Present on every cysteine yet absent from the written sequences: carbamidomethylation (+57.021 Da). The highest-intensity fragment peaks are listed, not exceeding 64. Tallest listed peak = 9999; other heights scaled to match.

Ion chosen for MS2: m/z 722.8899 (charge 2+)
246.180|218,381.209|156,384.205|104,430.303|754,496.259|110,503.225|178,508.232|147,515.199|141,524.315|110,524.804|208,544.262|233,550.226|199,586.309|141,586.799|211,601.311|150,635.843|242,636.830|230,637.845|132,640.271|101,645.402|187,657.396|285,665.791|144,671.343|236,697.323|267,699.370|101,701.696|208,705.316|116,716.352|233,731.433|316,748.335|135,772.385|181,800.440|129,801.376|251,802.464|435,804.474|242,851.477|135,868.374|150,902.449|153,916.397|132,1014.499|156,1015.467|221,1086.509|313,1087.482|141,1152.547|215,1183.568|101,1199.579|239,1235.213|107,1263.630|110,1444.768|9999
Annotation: 246.180 is y2; 430.303 is y4; 508.232 is b10^2; 637.845 is y12^2; 697.323 is b7-NH3; 731.433 is y7; 801.376 is b8; 802.464 is y8; 1015.467 is b10; 1086.509 is b11; 1199.579 is b12; 1444.768 is precursor
First choice: GINDDKASVDALVK (prob. 99%)
Error: +5.8 ppm
Explained intensity: 68%
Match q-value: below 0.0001
Source protein: Probable dual-specificity RNA methyltransferase RlmN (rlmN, A5FJ06)
Residues: 268-281
Protein's organism: Flavobacterium johnsoniae
Measured neutral mass: 1443.765 Da
Residues the ladder does not order: G1-I2, N3-K6, V9-D10, V13-K14

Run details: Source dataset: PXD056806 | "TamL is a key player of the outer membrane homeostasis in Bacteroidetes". The sample analysed here came from Flavobacterium johnsoniae. Recorded for this sample: medium: CYE medium. The proteins had been digested by trypsin. These spectra were measured on timsTOF Pro.